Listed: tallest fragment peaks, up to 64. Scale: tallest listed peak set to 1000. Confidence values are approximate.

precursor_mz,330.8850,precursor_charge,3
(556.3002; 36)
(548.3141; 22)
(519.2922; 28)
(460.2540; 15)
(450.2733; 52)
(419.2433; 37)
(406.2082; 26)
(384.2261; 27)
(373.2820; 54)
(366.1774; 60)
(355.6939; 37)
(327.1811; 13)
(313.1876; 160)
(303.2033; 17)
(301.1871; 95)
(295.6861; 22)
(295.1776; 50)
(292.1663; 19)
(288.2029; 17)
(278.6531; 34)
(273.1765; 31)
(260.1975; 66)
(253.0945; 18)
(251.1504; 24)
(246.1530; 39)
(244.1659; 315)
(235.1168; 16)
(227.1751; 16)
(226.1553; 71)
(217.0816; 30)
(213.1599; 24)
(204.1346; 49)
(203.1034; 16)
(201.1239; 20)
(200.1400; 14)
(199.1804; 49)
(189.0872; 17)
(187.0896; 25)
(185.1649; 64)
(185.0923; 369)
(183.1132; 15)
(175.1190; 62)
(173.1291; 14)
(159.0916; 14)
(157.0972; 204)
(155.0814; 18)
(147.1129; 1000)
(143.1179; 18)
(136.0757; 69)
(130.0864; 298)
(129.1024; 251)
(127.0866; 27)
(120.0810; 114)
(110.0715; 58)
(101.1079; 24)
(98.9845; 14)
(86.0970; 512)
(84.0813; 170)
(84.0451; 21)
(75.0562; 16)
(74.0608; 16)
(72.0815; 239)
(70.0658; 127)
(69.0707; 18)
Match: YKNIVLLK [0.98]
Modifications: none
Calculated monoisotopic mass: 989.6274 Da
Backbone bonds with an ion: 6 of 7
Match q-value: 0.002
Protein match: Gamma-interferon-inducible protein 16 (IFI16, Q16666)
Position in protein: 5-12
Taxon: Homo sapiens
Order taken from the database: Y1-K2
Marked peaks:
- y1, 147.11
- y1^2, 74.06
- y2, 260.20
- y3, 373.28
- b2, 292.17
- b3, 406.21
- b4, 519.29
- y1-H2O, 129.10
- y1-NH3, 130.09
- internal-IV-CO, 185.16
- internal-LL-CO, 199.18
- internal-IV, 213.16
- internal-LL, 227.18
- imm V, 72.08
- imm K-NH3, 84.08
- imm L/I, 86.10
- imm K, 101.11
- imm Y, 136.08

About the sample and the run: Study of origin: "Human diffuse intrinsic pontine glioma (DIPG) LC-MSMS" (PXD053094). The sample was prepared from Homo sapiens. For digestion, trypsin was used. Fragment spectra were generated by HCD and measured on Q Exactive HF.